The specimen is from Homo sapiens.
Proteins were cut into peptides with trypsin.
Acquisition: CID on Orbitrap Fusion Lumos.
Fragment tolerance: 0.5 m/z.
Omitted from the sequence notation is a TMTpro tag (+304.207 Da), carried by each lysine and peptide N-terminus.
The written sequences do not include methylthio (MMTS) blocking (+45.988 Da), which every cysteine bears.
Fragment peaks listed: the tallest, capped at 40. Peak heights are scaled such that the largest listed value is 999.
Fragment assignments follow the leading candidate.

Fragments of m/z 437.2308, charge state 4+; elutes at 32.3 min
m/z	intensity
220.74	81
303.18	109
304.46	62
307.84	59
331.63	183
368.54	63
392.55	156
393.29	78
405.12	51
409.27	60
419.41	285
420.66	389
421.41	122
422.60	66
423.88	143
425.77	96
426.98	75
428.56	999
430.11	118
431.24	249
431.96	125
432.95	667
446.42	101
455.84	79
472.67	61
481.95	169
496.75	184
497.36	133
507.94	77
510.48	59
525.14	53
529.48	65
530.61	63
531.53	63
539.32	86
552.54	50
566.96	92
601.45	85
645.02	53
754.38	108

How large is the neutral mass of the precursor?
1744.894 Da. Working: subtract the proton mass 1.00728 from the m/z, then multiply by 4.

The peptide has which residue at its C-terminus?
Arginine, written R.

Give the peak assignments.
303.18 y2, 220.74 y3++, 307.84 y5++, 428.56 y8++, 496.75 y9++, 331.63 y9+++, 539.32 b2, 754.38 b4, 481.95 b6++, 566.96 b8++, 419.41 y8-H2O++, 601.45 b9-H2O++, 392.55 y7++ or b1, 446.42 b5++ or y12-H2O+++, 432.95 p-H2O++++

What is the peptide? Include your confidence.
SFSQHAGLSSHQR
Confidence: 0.99

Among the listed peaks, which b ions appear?
b2, b4, b6 and b8.